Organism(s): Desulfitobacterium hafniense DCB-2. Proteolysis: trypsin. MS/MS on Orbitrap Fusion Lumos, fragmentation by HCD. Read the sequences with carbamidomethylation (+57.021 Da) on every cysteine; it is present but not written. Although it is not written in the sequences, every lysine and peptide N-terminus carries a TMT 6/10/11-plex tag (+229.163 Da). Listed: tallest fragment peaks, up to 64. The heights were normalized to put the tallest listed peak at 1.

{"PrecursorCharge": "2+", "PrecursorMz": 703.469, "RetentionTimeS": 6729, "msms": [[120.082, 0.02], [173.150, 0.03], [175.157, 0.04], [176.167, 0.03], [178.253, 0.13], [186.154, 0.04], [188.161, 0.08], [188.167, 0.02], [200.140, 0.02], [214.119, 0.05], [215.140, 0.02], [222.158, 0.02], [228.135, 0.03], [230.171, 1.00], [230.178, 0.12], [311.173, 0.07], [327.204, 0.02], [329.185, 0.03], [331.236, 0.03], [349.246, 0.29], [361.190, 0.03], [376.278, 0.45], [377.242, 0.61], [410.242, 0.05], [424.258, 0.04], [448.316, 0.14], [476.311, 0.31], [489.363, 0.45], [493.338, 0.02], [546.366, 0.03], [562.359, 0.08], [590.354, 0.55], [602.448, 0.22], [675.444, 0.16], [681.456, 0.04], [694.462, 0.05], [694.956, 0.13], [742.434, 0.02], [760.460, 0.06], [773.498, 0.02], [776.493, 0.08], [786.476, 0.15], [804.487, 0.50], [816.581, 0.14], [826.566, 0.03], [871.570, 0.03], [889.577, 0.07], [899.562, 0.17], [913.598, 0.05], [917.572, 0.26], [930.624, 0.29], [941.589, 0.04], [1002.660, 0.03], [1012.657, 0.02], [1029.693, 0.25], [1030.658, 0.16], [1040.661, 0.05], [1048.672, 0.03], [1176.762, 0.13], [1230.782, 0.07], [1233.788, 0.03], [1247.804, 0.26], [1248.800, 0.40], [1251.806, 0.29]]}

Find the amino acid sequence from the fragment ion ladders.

Precursor m/z = 703.469, charge = 2+, neutral mass = 1404.923 Da.

In the y series, reading runs from the C-terminus and begins at water plus a proton (19.018):
y1 376.278: +357.260 = K(+229.16)
y2 489.363: +113.085 = L/I
y3 602.448: +113.085 = L/I
y5 816.581: +214.133 = a gap, perhaps L/I + T
y6 930.624: +114.043 = N
y7 1029.693: +99.069 = V
From the final y ion to the whole peptide (MH+): 376.24 = F with the terminal +229.16

The b-ion series, read from the N-terminus, with a start of 1.007 (one proton):
b1 377.242: +376.235 = F with the terminal +229.16
b2 476.311: +99.069 = V
b3 590.354: +114.043 = N
b5 804.487: +214.133 = a gap, perhaps L/I + T
b6 917.572: +113.085 = L/I
b7 1030.658: +113.086 = L/I
(MH+ - H2O) less the final b ion: 357.26 = K(+229.16)

Sequence with mass gaps: FVN[214.133 Da]LLK. L = Leu or Ile.

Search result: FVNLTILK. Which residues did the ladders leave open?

214.133: LT, 214.132 by calculation
Its calculated mass is 1404.911 Da, and the precursor gives 1404.923.

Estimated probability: 99%
Peaks accounted for:
* 376.278 = y1
* 489.363 = y2
* 602.448 = y3
* 816.581 = y5
* 930.624 = y6
* 1029.693 = y7
* 377.242 = b1
* 476.311 = b2
* 590.354 = b3
* 804.487 = b5
* 917.572 = b6
* 1030.658 = b7
* 913.598 = y6-17
* 786.476 = b5-18
* 899.562 = b6-18
* 349.246 = a1
* 448.316 = a2
* 562.359 = a3
* 776.493 = a5
* 889.577 = a6
* 1002.660 = a7
* 694.462 = prec-18(2+)
* 694.956 = prec-17(2+)
* 200.140 = internal NL-28
* 214.119 = internal VN
* 215.140 = internal LT
* 228.135 = internal NL
* 311.173 = internal NLT-18
* 327.204 = internal VNL
* 329.185 = internal NLT
* 120.082 = imm(F)
* 230.171 = cleaved tag